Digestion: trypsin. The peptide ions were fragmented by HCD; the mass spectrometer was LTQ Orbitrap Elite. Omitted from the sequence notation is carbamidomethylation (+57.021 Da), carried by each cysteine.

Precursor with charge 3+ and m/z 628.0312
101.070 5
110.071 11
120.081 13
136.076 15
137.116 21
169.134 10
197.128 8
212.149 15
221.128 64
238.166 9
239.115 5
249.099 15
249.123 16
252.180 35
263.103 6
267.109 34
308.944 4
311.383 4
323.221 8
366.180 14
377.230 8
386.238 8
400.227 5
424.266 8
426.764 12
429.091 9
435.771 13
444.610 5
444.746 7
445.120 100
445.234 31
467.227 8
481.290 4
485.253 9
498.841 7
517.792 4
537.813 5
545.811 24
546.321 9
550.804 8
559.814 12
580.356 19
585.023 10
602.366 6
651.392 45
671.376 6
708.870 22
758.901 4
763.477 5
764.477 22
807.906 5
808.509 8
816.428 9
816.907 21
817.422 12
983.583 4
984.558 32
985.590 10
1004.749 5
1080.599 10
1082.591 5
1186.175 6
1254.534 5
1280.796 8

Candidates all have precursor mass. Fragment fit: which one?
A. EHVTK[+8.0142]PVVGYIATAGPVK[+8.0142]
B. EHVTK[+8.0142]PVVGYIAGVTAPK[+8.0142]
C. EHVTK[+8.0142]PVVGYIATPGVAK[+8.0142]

Selected: B, EHVTK[+8.0142]PVVGYIAGVTAPK[+8.0142].

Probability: 0.99
Fragment matches:
252.180 → y(2)
323.221 → y(3)
424.266 → y(4)
580.356 → y(6)
651.392 → y(7)
764.477 → y(8)
984.558 → y(10)
267.109 → b(2)
366.180 → b(3)
467.227 → b(4)
400.227 → b(7)++
559.814 → b(10)++
137.116 → y(1)-H2O
249.099 → b(2)-H2O
550.804 → b(10)-H2O++
671.376 → b(13)-H2O++
239.115 → a(2)
110.071 → immonium H
136.076 → immonium Y